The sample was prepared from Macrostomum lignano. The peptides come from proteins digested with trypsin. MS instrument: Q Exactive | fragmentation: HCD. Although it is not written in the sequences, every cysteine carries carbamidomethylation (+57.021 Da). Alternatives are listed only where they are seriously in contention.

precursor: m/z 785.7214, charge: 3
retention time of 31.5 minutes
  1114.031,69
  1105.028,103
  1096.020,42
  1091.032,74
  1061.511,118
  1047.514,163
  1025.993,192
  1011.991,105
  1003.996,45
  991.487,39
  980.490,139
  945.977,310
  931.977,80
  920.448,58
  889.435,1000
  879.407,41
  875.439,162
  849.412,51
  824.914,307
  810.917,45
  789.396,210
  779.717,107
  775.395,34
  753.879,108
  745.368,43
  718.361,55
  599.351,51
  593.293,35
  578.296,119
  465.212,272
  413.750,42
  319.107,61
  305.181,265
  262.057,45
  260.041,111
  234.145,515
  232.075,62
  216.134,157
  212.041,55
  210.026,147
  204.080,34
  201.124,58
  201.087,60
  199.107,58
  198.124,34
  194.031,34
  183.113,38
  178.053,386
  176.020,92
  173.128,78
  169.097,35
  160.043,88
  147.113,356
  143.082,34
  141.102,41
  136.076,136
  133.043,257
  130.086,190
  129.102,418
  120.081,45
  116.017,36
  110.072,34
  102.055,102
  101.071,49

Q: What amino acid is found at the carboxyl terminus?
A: Lysine, symbol K.

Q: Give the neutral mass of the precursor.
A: (m/z − 1.00728) × 3 = 2354.142 Da.

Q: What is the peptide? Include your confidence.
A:
1. SLIREARCQSYAAAAEICASK (confidence 0.99)

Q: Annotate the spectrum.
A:
Q immonium	101.071
E immonium	102.055
y1-18	129.102
y1-17	130.086
C(cam) immonium	133.043
Y immonium	136.076
int. AA	143.082
y1	147.113
a2	173.128
b2-18	183.113
int. EA	201.087
b2	201.124
int. CA-28	204.080
y2-18	216.134
int. CA	232.075
y2	234.145
y3	305.181
int. CAS	319.107
b7^2	413.750
y4	465.212
y5	578.296
b5	599.351
b12^2	718.361
b13-17^2	745.368
b13^2	753.879
precursor-18^3	779.717
b14^2	789.396
b15^2	824.914
y8	849.412
b16^2	889.435
y9	920.448
b17^2	945.977
y10	991.487
b18^2	1025.993
b19^2	1061.511
b20-18^2	1096.020
b20^2	1105.028

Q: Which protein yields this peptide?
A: VWFD domain-containing protein (BOX15_Mlig026472g1, A0A267H9D8), residues 324 to 344 (not unique: other genes encoding it, 2).

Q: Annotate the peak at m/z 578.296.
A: m/z 578.296 represents y5, namely the last 5 residues (ICASK), charge 1+.

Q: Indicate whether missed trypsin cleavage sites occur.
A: 2, on the C-terminal side of R4 and R7.